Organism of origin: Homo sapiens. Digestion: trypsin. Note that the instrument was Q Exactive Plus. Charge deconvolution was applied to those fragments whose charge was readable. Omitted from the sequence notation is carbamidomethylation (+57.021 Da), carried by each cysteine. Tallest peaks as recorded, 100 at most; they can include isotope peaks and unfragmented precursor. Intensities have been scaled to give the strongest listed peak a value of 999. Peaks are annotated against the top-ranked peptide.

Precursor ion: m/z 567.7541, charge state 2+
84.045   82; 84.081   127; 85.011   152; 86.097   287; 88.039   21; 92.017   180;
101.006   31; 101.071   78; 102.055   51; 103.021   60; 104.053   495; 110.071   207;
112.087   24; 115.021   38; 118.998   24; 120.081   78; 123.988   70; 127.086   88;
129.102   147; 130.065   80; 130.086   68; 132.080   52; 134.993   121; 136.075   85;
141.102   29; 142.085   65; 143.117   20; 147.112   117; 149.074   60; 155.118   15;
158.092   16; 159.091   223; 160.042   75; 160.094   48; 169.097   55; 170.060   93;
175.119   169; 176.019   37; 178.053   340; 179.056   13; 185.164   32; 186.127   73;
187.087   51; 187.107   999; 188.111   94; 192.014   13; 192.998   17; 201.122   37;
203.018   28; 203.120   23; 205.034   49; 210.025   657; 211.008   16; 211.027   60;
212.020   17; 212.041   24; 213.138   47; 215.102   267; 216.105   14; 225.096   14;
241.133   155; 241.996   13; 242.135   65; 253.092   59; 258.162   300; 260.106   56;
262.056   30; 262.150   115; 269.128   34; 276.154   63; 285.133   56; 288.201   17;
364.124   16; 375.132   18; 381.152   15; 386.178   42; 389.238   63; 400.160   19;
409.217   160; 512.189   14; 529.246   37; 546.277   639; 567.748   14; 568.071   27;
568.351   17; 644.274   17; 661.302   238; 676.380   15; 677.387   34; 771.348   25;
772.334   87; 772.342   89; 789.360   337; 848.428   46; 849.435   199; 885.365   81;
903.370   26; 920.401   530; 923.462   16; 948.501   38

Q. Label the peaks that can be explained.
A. y1 at 175.119; y2 at 262.150; y3 at 409.217; y4 at 546.277; y5 at 661.302; y6 at 789.360; y7 at 920.401; b2 at 215.102; y1-NH3 at 158.092; y4-NH3 at 529.246; y5-NH3 at 644.274; y6-H2O at 771.348; y6-NH3 at 772.334; y6-H2O^2 at 386.178; y7-NH3 at 903.370; a1 at 88.039; a2 at 187.107; parent^2 at 567.748; int. DH-CO at 225.096; int. DH at 253.092; int. MQ at 260.106; int. HF at 285.133; int. MQD at 375.132; int. QDH at 381.152; int. DHF at 400.160; int. MQDH at 512.189; imm(Q-NH3) at 84.045; imm(Q) at 101.071; imm(M) at 104.053; imm(H) at 110.071; imm(R-NH3) at 112.087; imm(F) at 120.081; a2 M+1 at 188.111; b2 M+1 at 216.105

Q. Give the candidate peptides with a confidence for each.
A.
#1 DVMQDHFSR, 0.99

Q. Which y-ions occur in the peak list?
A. y1, y2, y3, y4, y5, y6 and y7.